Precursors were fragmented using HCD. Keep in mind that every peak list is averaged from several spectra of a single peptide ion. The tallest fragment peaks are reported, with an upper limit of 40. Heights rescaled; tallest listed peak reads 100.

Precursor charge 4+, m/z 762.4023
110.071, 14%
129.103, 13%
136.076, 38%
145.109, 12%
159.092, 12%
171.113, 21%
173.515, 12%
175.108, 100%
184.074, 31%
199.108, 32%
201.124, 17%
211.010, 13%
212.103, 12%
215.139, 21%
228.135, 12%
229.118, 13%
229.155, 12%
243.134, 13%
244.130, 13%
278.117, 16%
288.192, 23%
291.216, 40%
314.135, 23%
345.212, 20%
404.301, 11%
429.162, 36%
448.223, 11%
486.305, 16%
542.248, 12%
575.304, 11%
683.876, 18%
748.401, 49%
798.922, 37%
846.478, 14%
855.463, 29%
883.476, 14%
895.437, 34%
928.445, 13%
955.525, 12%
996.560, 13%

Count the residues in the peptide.
Residues: 21.

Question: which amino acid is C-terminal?
Lysine, symbol K.

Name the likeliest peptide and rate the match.
[iTRAQ4plex]-LIDFDM[Oxidation]LESIITEIQELC[Carbamidomethyl]C[Carbamidomethyl]K[iTRAQ4plex]K[iTRAQ4plex] (99%)

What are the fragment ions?
intact tag at 145.109, y1 at 291.216, b3 at 486.305, y8^2+ at 683.876, b5 at 748.401, y10^2+ at 798.922, y11^2+ at 855.463, y4 at 883.476, b6 at 895.437, y13^2+ at 955.525, y5 at 996.560

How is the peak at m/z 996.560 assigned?
m/z 996.560 = y5; the last 5 residues (LCCKK), charge 1+.

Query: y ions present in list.
y1, y4, y5, y8, y10, y11 and y13.

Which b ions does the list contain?
b3, b5 and b6.